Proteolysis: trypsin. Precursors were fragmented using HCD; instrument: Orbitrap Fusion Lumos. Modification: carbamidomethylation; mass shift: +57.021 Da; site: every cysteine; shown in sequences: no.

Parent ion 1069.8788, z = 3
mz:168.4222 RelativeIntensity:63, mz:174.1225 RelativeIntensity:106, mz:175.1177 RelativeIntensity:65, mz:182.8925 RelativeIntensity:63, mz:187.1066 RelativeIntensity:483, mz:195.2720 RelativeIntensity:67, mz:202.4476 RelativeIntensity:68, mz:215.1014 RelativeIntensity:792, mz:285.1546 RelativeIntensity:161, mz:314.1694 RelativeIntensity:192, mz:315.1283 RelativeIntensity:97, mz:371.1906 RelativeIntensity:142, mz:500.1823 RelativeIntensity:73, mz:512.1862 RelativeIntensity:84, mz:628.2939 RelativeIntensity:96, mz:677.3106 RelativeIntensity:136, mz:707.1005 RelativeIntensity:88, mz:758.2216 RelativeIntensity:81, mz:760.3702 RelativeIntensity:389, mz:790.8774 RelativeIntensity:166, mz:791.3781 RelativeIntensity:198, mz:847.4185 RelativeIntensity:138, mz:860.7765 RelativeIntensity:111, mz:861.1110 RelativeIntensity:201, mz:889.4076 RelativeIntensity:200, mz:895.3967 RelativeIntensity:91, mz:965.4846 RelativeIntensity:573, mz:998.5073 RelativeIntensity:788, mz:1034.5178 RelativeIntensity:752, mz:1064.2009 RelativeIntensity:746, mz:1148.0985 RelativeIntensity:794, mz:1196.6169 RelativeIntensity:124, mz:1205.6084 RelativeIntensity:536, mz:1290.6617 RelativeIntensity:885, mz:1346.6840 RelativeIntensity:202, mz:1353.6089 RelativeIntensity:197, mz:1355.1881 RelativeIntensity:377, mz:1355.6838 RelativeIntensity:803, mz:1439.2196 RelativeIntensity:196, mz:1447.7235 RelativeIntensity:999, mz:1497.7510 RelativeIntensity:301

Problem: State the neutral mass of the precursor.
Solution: A neutral mass of 3206.615 Da follows from (m/z − 1.00728) × 3.

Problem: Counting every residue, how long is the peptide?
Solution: It contains 28 residues.

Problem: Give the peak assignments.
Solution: 175.1177: y1 +R | 760.3702: y6 | 889.4076: y7 +E | 1353.6089: y11 | 677.3106: y11++ | 790.8774: y13++ +RA | 847.4185: y14++ +L | 1034.5178: y17++ +FQV | 1148.0985: y19++ +KV | 1205.6084: y20++ +D | 1290.6617: y22++ +GL | 1355.1881: y23++ +E | 1447.7235: y25++ +GQ | 965.4846: y25+++ | 998.5073: y26+++ +V | 215.1014: b2 +DV | 314.1694: b3 +V | 371.1906: b4 +G | 628.2939: b6 +QE | 1439.2196: y25-NH3++ | 1497.7510: b14-NH3 | 187.1066: a2 | 1064.2009: precursor-NH3+++ | 285.1546: internal VGQ | 315.1283: internal GQE | 791.3781: y13++ 13C | 1355.6838: y23++ 13C

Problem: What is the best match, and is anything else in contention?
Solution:
1. DVVGQEGLDKVFQVLRAPHTEEPTNWSR, almost certain